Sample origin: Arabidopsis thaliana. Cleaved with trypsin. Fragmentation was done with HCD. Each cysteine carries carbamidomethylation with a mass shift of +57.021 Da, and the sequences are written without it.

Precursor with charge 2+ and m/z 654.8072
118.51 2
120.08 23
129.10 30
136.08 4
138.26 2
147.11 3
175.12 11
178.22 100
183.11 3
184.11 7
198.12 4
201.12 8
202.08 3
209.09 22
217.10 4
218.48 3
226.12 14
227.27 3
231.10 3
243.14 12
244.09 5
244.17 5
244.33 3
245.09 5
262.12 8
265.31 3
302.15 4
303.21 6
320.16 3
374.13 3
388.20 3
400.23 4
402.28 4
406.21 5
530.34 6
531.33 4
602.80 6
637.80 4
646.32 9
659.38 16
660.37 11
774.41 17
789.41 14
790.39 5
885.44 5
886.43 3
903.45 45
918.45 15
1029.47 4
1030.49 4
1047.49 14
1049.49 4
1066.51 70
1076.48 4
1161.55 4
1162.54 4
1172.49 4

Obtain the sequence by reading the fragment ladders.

At charge 2+, a precursor m/z of 654.8072 gives a neutral mass of 1307.600 Da.

y-ion series, C-terminus onward, starting at 19.018 (water plus a proton):
y1 147.11: +128.09 = K
y2 303.21: +156.10 = R
y3 402.28: +99.07 = V
y4 531.33: +129.05 = E
y5 660.37: +129.04 = E
y6 789.41: +129.04 = E
y7 918.45: +129.04 = E
y8 1047.49: +129.04 = E
y9 1161.55: +114.06 = N
Beyond the last y ion, up to the whole peptide (MH+): 147.06 = F

Spectrum assigned to FNEEEEEVRK (calc. 1307.599 Da).

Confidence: secure, 99%
Annotation:
y1-H2O: 129.10
immonium F: 120.08
y7: 918.45
y8: 1047.49
y6: 789.41
y5: 660.37
b2: 262.12
y2: 303.21
b2-NH3: 245.09
y4: 531.33
y8-H2O: 1029.47
y3: 402.28
y9: 1161.55
b3-NH3: 374.13
y1: 147.11
Likely also present: NKYEDEINKR/2 at m/z 654.83, with y1 175.12, b2 243.14, b3 406.21, y5 659.38, y6 774.41, y7 903.45, y8 1066.51